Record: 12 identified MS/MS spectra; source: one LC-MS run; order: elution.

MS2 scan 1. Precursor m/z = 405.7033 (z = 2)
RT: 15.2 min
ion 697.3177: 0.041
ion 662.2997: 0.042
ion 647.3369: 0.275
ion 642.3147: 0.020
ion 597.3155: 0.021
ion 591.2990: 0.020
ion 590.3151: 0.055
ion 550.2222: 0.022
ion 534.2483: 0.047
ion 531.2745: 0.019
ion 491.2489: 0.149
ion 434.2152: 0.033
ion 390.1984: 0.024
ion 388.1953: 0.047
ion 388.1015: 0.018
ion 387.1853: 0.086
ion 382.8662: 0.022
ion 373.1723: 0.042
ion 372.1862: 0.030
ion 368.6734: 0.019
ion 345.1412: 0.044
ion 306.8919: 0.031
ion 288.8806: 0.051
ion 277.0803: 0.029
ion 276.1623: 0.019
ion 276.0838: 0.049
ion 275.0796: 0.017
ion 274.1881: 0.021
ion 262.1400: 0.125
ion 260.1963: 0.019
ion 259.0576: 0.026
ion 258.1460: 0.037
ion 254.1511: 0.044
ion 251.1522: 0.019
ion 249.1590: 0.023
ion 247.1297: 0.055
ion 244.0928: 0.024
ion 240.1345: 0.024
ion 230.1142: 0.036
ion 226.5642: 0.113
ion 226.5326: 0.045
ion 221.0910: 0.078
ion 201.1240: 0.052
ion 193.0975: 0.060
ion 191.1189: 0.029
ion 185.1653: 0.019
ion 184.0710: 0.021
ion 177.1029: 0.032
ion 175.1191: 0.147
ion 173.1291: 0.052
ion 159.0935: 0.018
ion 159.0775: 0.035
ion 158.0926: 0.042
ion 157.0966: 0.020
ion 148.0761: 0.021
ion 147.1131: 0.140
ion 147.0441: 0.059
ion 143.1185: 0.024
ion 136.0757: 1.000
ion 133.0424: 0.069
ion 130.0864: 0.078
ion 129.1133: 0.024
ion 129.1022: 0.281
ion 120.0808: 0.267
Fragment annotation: 136.0757 imm(Y), 129.1022 y(1)-H2O+, 647.3369 y(6)+, 491.2489 y(4)+, 147.1131 y(1)+, 262.1400 y(2)+, 221.0910 b(2)+, 130.0864 y(1)-NH3+, 193.0975 a(2)+, 590.3151 y(5)+, 201.1240 int(VT), 173.1291 int(VT-CO), 345.1412 int(TQD), 373.1723 y(3)-NH3+, 258.1460 int(GVT), 230.1142 int(TQ), 372.1862 y(3)-H2O+, 244.0928 int(QD), 390.1984 y(3)+, 240.1345 int(GVT-H2O), 157.0966 int(GV)
Best candidate: YGVTQDK, probability 0.99
Share of listed intensity explained: 59%

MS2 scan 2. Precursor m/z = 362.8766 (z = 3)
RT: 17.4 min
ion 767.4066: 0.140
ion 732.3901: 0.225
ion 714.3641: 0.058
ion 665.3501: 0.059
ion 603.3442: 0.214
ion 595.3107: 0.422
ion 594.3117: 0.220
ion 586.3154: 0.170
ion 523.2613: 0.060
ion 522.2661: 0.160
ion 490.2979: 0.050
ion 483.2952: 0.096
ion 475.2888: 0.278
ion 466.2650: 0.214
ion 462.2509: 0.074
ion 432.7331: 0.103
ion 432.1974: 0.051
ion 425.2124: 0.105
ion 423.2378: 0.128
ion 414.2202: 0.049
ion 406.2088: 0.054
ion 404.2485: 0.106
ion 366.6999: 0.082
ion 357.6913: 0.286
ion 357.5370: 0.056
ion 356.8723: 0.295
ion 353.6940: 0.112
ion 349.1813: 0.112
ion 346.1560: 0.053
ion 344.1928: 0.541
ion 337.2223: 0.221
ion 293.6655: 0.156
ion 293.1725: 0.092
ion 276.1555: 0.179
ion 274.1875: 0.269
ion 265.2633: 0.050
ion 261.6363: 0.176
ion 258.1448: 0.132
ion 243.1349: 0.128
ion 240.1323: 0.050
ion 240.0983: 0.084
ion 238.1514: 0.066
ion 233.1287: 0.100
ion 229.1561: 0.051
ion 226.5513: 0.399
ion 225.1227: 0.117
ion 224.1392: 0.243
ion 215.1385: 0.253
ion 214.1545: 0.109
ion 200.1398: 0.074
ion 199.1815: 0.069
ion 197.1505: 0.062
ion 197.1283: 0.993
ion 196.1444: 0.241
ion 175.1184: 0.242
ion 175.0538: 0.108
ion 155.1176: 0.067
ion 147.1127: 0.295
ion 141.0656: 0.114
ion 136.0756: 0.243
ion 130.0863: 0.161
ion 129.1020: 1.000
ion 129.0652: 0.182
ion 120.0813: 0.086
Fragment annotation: 129.1020 y(1)-H2O+, 595.3107 b(5)-NH3+, 356.8723 parent-H2O+++, 147.1127 y(1)+, 357.6913 y(6)-H2O++, 475.2888 y(4)+, 224.1392 b(2)-H2O+, 732.3901 y(6)+, 337.2223 b(3)-H2O+, 466.2650 b(4)-H2O+, 603.3442 y(5)+, 276.1555 y(2)+, 586.3154 y(5)-NH3+, 130.0863 y(1)-NH3+, 293.6655 y(5)-NH3++, 258.1448 y(2)-H2O+, 423.2378 y(7)++, 225.1227 b(2)-NH3+, 214.1545 a(2)+, 404.2485 y(3)+, 293.1725 y(5)-H2O++, 366.6999 y(6)++, 462.2509 b(8)-NH3++, 238.1514 y(4)++, 665.3501 b(6)-H2O+, 714.3641 y(6)-H2O+
Best candidate: QLLEQAKEK, probability 0.99
Share of listed intensity explained: 47%

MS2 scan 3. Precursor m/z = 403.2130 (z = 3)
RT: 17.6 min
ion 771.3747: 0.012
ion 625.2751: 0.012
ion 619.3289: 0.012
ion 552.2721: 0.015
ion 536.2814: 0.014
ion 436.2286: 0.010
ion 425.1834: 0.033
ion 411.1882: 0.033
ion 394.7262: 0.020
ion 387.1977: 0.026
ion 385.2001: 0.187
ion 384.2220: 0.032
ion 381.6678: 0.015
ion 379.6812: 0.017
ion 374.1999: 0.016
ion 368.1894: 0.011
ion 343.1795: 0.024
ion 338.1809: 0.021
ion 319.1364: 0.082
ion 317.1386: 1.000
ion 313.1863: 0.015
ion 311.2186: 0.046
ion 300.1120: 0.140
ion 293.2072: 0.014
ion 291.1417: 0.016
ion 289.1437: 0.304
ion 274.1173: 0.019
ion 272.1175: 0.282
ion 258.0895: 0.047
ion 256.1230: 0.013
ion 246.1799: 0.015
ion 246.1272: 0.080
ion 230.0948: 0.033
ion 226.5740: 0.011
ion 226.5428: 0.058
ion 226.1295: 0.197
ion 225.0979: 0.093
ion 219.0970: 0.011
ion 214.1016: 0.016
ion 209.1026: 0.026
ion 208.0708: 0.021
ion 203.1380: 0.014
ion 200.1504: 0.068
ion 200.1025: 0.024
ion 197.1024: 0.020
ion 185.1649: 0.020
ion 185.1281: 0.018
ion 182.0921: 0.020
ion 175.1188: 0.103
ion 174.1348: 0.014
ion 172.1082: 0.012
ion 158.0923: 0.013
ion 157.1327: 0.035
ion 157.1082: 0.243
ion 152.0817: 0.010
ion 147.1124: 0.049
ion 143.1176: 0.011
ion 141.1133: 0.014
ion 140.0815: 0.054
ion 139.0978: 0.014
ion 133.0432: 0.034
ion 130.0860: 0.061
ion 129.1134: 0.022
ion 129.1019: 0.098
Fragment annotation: 129.1019 y(1)-H2O+, 225.0979 b(2)+, 130.0860 y(1)-NH3+, 147.1124 y(1)+, 133.0432 imm(C(cam)), 425.1834 b(7)++, 338.1809 b(3)+, 197.1024 a(2)+, 374.1999 y(9)+++, 246.1799 y(2)+, 552.2721 b(5)+, 771.3747 y(6)+
Best candidate: SHIVDHC(cam)IVK, probability 0.90
Share of listed intensity explained: 12%

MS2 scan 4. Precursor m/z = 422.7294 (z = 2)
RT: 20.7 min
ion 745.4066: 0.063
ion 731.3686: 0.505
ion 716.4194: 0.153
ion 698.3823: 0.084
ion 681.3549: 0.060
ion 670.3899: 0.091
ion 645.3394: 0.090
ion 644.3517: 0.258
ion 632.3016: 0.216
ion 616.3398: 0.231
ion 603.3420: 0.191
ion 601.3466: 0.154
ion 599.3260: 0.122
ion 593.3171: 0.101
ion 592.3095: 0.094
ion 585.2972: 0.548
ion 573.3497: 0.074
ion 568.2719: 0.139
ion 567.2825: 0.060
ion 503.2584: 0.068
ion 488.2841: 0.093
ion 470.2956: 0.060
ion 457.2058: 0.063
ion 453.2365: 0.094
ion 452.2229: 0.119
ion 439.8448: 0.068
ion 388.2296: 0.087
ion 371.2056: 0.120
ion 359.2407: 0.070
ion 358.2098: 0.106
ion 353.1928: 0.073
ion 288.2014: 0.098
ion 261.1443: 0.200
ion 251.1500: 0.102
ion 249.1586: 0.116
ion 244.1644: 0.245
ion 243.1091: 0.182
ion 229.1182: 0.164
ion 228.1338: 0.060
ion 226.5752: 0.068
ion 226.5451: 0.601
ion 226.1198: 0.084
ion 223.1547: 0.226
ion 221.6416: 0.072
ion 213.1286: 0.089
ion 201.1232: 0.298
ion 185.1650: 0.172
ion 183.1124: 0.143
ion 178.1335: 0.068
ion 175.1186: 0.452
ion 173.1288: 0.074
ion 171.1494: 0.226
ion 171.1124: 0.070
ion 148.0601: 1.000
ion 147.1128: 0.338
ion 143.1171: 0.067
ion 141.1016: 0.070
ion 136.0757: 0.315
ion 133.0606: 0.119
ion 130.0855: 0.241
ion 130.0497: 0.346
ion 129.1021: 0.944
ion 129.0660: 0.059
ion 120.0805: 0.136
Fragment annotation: 731.3686 y(6)+, 175.1186 y(1)+, 201.1232 a(2)+, 616.3398 y(5)+, 229.1182 b(2)+, 288.2014 y(2)+, 488.2841 y(4)+, 359.2407 y(3)+
Best candidate: IDQEAIR, probability 0.99
Share of listed intensity explained: 16%

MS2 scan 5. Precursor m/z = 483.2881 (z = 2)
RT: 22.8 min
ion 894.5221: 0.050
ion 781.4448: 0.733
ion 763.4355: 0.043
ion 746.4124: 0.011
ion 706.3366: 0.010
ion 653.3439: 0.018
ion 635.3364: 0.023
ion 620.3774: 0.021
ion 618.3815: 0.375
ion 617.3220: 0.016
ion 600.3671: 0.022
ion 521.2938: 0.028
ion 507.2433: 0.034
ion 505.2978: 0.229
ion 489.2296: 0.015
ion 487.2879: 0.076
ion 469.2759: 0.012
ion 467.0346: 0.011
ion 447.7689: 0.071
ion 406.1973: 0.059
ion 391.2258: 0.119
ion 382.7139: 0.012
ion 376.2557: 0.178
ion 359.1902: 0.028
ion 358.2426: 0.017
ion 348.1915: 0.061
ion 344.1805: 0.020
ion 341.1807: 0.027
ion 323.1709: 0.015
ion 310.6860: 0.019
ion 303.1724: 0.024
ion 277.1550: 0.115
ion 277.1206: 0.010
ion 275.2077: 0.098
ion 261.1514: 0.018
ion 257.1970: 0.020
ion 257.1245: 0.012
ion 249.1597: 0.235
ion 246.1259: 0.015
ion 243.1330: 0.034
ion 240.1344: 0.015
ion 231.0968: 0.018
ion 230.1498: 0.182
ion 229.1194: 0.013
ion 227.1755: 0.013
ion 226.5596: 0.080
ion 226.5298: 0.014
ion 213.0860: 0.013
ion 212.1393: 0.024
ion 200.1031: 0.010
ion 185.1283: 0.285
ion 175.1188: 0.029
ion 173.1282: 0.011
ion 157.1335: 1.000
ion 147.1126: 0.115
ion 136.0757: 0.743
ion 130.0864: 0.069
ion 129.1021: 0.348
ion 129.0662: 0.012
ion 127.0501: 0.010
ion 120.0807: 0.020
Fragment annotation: 157.1335 a(2)+, 136.0757 imm(Y), 781.4448 y(6)+, 618.3815 y(5)+, 129.1021 y(1)-H2O+, 185.1283 b(2)+, 249.1597 int(LY-CO), 505.2978 y(4)+, 230.1498 int(TK), 376.2557 y(3)+, 391.2258 y(6)++, 147.1126 y(1)+, 277.1550 int(LY), 275.2077 y(2)+, 487.2879 y(4)-H2O+, 447.7689 y(7)++, 130.0864 y(1)-NH3+, 348.1915 b(3)+, 406.1973 int(YLE), 894.5221 y(7)+, 763.4355 y(6)-H2O+, 507.2433 int(YLET), 243.1330 int(LE), 359.1902 int(ETK), 341.1807 int(ETK-H2O), 212.1393 int(TK-H2O), 600.3671 y(5)-H2O+, 344.1805 int(LET), 257.1970 y(2)-H2O+, 231.0968 int(ET), 358.2426 y(3)-H2O+, 213.0860 int(ET-H2O), 382.7139 y(6)-NH3++
Best candidate: ALYLETKK, probability 0.99
Share of listed intensity explained: 92%

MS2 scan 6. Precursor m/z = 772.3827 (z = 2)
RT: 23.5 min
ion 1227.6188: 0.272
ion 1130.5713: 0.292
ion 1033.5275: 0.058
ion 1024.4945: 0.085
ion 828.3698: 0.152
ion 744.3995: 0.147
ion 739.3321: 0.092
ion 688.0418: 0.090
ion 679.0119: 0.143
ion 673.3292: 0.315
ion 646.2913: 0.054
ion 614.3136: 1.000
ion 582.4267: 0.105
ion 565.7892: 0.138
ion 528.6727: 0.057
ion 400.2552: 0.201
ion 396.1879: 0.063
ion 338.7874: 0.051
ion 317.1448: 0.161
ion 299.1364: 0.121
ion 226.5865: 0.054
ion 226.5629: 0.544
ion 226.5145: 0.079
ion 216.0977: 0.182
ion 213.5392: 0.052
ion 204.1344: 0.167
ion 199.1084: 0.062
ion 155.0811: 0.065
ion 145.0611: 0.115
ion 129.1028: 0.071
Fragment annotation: 614.3136 y(13)++, 1130.5713 y(12)+, 1227.6188 y(13)+, 400.2552 y(4)+, 216.0977 b(3)+, 204.1344 y(2)+, 317.1448 b(4)+, 565.7892 y(12)++, 299.1364 b(4)-H2O+, 145.0611 b(2)+, 129.1028 y(1)-H2O+, 155.0811 int(PG), 396.1879 b(5)-H2O+, 199.1084 int(TP), 1033.5275 y(11)+
Best candidate: SGATPPGSDTTTAPVGK, probability 0.90
Share of listed intensity explained: 60%

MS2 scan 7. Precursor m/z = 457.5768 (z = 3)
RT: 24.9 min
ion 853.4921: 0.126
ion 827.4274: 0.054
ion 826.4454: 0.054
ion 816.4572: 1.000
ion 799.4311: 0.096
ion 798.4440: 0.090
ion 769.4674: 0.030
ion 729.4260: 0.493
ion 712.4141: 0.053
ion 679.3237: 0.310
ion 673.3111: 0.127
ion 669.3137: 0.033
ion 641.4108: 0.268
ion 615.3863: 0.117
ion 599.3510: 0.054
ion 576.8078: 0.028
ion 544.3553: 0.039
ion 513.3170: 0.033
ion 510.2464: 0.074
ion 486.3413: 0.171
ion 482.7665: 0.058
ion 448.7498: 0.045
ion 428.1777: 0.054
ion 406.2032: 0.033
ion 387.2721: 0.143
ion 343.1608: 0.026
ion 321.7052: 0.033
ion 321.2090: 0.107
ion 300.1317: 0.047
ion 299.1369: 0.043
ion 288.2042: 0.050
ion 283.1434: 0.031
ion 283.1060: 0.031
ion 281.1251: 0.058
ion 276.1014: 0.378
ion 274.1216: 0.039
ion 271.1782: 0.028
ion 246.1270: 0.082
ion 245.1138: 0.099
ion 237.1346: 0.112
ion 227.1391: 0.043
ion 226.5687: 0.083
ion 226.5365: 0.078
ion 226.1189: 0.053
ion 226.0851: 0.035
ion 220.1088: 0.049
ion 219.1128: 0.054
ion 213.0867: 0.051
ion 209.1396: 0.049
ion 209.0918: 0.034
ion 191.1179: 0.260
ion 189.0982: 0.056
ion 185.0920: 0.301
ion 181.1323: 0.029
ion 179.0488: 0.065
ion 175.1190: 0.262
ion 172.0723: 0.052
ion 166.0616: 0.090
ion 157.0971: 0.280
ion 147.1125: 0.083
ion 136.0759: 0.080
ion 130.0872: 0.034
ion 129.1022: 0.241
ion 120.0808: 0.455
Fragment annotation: 120.0808 imm(F), 641.4108 y(5)+, 191.1179 a(2)+, 129.1022 y(1)-H2O+, 853.4921 y(7)+, 321.2090 y(5)++, 147.1125 y(1)+, 482.7665 y(8)-NH3++, 219.1128 b(2)+, 544.3553 y(4)+, 130.0872 y(1)-NH3+, 576.8078 y(10)++
Best candidate: AFGNQPDPQLRK, probability 0.90
Share of listed intensity explained: 23%
Probable co-eluting peptide: PSNEVVIR (2+, m/z 457.26): 175.1190 y(1)+, 185.0920 b(2)+, 288.2042 y(2)+, 299.1369 b(3)+, 387.2721 y(3)+, 428.1777 b(4)+, 486.3413 y(4)+, 615.3863 y(5)+, 729.4260 y(6)+, 816.4572 y(7)+

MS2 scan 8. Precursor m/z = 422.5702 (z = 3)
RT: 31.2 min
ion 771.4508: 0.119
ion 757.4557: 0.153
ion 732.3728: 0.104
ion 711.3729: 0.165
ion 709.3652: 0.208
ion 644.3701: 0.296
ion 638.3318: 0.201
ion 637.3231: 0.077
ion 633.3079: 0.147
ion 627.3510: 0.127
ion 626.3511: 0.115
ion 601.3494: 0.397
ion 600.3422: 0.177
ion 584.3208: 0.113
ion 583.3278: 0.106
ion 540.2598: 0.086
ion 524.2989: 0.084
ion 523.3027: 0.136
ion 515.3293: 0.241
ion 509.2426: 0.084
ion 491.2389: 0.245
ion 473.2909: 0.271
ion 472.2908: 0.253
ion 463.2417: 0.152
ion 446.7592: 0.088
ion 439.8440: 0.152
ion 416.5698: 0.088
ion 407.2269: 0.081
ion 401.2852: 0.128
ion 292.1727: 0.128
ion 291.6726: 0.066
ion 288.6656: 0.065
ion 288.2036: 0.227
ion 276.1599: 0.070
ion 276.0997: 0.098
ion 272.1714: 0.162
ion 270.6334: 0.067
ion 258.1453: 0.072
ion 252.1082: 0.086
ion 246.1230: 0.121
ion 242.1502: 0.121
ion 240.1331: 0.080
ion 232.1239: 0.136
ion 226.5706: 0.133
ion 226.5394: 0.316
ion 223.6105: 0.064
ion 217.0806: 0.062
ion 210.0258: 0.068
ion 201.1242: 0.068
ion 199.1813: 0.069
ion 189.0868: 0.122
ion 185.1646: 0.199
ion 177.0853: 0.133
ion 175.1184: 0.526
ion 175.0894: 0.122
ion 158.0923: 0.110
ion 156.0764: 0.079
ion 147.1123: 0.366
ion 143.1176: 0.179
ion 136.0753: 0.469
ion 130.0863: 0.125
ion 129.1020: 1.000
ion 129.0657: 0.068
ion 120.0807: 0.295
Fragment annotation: 175.1184 y(1)+, 644.3701 y(5)+, 491.2389 b(4)-H2O+, 515.3293 y(4)+, 288.2036 y(2)+, 757.4557 y(6)+, 401.2852 y(3)+, 627.3510 y(5)-NH3+, 246.1230 b(4)-H2O++, 158.0923 y(1)-NH3+, 416.5698 parent-H2O+++, 509.2426 b(4)+, 240.1331 b(2)-H2O+, 258.1453 b(2)+
Best candidate: EKNHLENLLR, probability 0.99
Share of listed intensity explained: 23%

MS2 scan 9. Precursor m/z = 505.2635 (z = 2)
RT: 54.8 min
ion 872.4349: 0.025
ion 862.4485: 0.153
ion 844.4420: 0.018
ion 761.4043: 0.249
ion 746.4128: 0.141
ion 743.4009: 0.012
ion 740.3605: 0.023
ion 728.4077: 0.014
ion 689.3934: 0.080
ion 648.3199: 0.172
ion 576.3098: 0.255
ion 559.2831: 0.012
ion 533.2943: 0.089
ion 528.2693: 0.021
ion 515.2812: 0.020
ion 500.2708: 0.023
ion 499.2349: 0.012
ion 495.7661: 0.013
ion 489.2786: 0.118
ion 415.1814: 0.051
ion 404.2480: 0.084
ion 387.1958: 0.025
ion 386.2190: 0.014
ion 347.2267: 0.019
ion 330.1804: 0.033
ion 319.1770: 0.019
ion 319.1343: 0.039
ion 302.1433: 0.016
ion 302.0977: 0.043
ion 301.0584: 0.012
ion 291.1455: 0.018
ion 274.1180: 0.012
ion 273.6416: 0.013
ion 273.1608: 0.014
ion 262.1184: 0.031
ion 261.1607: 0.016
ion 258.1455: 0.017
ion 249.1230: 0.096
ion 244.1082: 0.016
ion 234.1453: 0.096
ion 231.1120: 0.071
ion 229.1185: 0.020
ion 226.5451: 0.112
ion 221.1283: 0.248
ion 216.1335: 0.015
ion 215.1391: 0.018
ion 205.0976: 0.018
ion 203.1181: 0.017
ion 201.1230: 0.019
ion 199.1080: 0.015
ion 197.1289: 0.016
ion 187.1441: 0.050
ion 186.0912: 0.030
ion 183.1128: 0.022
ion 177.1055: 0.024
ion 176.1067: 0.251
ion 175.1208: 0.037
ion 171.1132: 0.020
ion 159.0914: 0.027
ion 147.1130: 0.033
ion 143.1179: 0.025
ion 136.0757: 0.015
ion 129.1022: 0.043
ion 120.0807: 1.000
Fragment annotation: 120.0807 imm(F), 761.4043 y(7)+, 221.1283 a(2)+, 648.3199 y(6)+, 862.4485 y(8)+, 234.1453 y(2)+, 249.1230 b(2)+, 533.2943 y(5)+, 404.2480 y(4)+, 231.1120 b(2)-H2O+, 415.1814 int(LDEG), 187.1441 int(TL-CO), 302.0977 int(DEG), 129.1022 y(1)-H2O+, 147.1130 y(1)+, 143.1179 int(GL-CO), 183.1128 int(LS-H2O), 171.1132 int(GL), 515.2812 y(5)-H2O+, 229.1185 int(LD), 201.1230 int(LS), 347.2267 y(3)+, 215.1391 int(TL), 844.4420 y(8)-H2O+, 258.1455 y(5)-H2O++, 197.1289 int(TL-H2O), 216.1335 y(2)-H2O+, 743.4009 y(7)-H2O+
Best candidate: FTLDEGLSK, probability 0.99
Share of listed intensity explained: 63%

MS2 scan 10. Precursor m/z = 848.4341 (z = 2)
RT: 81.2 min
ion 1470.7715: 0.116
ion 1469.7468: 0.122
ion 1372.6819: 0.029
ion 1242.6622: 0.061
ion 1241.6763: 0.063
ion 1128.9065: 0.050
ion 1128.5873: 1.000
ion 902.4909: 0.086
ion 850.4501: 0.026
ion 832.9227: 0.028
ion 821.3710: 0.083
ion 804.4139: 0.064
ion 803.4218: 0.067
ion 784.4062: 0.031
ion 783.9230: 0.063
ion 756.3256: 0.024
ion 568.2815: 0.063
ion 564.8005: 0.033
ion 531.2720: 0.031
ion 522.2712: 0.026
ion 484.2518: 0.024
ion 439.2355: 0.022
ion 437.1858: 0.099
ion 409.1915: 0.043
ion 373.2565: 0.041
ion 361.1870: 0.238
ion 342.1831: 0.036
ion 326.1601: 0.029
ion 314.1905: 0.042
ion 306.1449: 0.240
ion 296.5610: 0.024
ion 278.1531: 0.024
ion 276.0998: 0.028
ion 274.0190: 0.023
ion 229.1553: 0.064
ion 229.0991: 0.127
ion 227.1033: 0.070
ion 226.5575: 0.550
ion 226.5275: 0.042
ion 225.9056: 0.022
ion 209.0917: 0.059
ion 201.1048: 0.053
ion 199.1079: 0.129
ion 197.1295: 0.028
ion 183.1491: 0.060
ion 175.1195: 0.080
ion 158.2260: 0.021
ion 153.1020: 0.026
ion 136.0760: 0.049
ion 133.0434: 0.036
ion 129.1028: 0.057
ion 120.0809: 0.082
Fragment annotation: 1128.5873 y(10)+, 306.1449 b(3)-H2O+, 199.1079 a(2)+, 229.0991 int(PM), 437.1858 b(4)-H2O+, 902.4909 y(8)+, 175.1195 y(1)+, 227.1033 b(2)+, 803.4218 y(7)+, 1241.6763 y(11)+, 568.2815 b(5)+, 783.9230 y(14)++, 209.0917 b(2)-H2O+, 201.1048 int(PM-CO), 373.2565 y(3)+, 342.1831 int(PML), 564.8005 y(10)++, 439.2355 int(PPML)
Best candidate: EPPMLPEVSEVDVVR, probability 0.99
Share of listed intensity explained: 51%

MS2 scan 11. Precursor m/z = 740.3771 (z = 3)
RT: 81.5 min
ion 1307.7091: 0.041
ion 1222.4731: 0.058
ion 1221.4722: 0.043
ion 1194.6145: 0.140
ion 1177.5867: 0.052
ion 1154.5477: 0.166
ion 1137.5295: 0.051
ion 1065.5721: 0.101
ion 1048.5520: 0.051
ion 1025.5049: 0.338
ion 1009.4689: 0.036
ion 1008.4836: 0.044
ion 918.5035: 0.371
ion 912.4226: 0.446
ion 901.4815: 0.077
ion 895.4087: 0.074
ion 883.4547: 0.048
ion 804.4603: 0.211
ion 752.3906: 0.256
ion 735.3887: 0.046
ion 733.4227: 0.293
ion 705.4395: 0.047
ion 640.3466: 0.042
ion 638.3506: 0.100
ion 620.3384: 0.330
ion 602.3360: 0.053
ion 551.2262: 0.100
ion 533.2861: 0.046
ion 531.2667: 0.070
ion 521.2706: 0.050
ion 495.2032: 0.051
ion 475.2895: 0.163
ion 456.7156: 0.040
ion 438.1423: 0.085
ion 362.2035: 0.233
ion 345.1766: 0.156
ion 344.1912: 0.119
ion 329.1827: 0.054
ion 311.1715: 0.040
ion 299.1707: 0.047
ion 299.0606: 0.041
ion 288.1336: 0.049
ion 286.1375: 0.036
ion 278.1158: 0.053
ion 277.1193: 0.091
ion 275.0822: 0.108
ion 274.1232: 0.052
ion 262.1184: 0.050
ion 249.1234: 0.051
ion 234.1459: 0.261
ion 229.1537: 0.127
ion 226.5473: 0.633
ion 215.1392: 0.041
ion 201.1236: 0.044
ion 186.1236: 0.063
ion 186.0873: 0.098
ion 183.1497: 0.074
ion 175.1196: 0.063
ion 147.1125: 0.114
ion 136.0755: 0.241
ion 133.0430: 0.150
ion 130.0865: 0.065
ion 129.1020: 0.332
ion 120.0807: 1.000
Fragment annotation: 120.0807 imm(F), 912.4226 y(7)+, 918.5035 b(9)+, 1025.5049 y(8)+, 129.1020 y(1)-H2O+, 620.3384 b(6)+, 733.4227 b(7)+, 234.1459 y(2)+, 752.3906 y(6)+, 136.0755 imm(Y), 362.2035 y(3)+, 804.4603 b(8)+, 1154.5477 y(9)+, 475.2895 y(4)+, 345.1766 y(3)-NH3+, 133.0430 imm(C(cam)), 1194.6145 b(11)+, 344.1912 y(3)-H2O+, 147.1125 y(1)+, 275.0822 int(C(cam)N), 1065.5721 b(10)+, 638.3506 y(5)+, 551.2262 int(LC(cam)NY), 186.0873 int(AN), 277.1193 int(FE), 438.1423 int(C(cam)NY), 901.4815 b(9)-NH3+, 130.0865 y(1)-NH3+, 329.1827 int(LQS), 278.1158 int(NY), 274.1232 int(LC(cam)), 1177.5867 b(11)-NH3+, 1137.5295 y(9)-NH3+, 249.1234 int(FE-CO), 1048.5520 b(10)-NH3+, 521.2706 b(5)+, 262.1184 int(NF), 299.1707 int(IAN), 533.2861 b(10)++, 1008.4836 y(8)-NH3+, 201.1236 int(TV), 1307.7091 b(12)+, 456.7156 y(7)++, 311.1715 int(LQS-H2O)
Best candidate: KYGATVIANFELC(cam)NYLQSK, probability 0.99
Share of listed intensity explained: 80%

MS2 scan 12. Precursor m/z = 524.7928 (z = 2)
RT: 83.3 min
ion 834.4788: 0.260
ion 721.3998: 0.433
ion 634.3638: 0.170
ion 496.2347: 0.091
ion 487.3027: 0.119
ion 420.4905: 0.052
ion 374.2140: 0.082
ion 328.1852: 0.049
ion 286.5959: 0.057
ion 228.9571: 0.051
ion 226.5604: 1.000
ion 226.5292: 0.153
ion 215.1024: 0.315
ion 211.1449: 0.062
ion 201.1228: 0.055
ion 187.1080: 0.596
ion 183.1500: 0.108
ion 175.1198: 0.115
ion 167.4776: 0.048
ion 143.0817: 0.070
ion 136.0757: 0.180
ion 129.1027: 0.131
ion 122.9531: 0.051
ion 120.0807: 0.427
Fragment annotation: 187.1080 a(2)+, 721.3998 y(6)+, 120.0807 imm(F), 215.1024 b(2)+, 834.4788 y(7)+, 634.3638 y(5)+, 487.3027 y(4)+, 175.1198 y(1)+, 374.2140 y(3)+, 201.1228 int(LS), 328.1852 b(3)+
Best candidate: DVLSFIAQR, probability 0.99
Share of listed intensity explained: 56%

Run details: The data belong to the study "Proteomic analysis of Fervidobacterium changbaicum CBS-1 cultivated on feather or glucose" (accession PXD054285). Organism: Fervidobacterium changbaicum. Comparative shotgun proteomics of the thermophilic bacterium Fervidobacterium changbaicum CBS-1 grown anaerobically on chicken feather or glucose as sole carbon source. Cellular proteome and exoproteome were analysed to find enzymes involved in feather keratin degradation. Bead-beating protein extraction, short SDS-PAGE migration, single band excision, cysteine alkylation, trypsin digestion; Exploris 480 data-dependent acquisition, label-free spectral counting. Experimental condition: strain: CBS-1; genome: CP026721. The protease here was trypsin. The mass spectrometer was Orbitrap Exploris 480.